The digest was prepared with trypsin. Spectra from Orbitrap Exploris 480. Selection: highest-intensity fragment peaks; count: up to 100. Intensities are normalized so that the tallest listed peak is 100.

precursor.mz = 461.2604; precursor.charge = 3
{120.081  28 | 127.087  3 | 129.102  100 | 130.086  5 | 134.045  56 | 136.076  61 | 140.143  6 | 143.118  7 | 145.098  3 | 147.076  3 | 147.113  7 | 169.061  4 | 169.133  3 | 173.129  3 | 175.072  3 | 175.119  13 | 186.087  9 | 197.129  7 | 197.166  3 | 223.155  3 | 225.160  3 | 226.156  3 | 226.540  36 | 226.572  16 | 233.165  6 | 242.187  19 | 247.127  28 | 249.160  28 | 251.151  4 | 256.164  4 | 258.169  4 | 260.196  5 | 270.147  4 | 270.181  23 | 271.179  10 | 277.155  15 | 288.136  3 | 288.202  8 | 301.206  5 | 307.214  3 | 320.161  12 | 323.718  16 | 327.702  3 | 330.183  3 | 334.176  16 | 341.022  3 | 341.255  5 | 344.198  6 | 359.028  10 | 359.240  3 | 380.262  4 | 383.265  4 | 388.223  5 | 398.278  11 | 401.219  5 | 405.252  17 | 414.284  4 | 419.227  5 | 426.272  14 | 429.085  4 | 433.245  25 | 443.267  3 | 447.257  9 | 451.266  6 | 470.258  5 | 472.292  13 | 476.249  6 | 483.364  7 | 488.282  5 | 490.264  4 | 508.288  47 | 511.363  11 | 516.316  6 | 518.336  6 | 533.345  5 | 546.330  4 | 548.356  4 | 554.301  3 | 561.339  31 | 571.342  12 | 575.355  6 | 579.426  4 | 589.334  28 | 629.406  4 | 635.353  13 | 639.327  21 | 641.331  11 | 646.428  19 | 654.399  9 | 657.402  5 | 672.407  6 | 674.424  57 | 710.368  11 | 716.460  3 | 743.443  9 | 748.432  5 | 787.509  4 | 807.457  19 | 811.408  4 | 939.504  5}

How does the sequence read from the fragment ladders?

The neutral mass of the precursor (m/z 461.2604, 3+) is 1380.759 Da.

For the y series, read from the C-terminus and start from water plus a proton (19.018):
y1 175.119: +156.101 = R
y2 288.202: +113.083 = L/I
y3 451.266: +163.064 = Y
y4 508.288: +57.022 = G
y5 639.327: +131.039 = M
y6 710.368: +71.041 = A
y7 811.408: +101.040 = T
MH+ exceeds the last y ion by 570.36, corresponding to a gap, left open

We read the b series from the N-terminus, starting from a proton (1.007):
b2 226.156: +225.149 = a mass that would fit K + P
b4 472.292: +246.136 = a mass that would fit F + V
b6 672.407: +200.115 = a mass that would fit L/I + S, or T + V
b7 743.443: +71.036 = A

b 472.292 plus y 811.408 differs from the neutral mass plus two protons by 99.07 = V

Putting the steps together: (225.149 Da)(246.136 Da)VTAMGYLR. This is not a full sequence. L stands for leucine or isoleucine, which have the same mass.

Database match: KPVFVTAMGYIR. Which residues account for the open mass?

The gap of 225.149 is KP, calculated 225.148.
The gap of 246.136 is VF, calculated 246.137.
Its calculated mass is 1380.759 Da, and the precursor gives 1380.759.

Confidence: 99%
Annotation:
mz,ion
120.08,F immonium
136.08,Y immonium
175.12,y(1)
226.16,b(2)
271.18,y(2)-NH3
288.20,y(2)
307.21,b(3)-H2O
327.70,b(6)-H2O²⁺
334.18,internal-GYI
344.20,internal-PVF
419.23,internal-FVTA
443.27,internal-PVFV
447.26,internal-VFVT
451.27,y(3)
472.29,b(4)
508.29,y(4)
639.33,y(5)
654.40,b(6)-H2O
672.41,b(6)
710.37,y(6)
743.44,b(7)
811.41,y(7)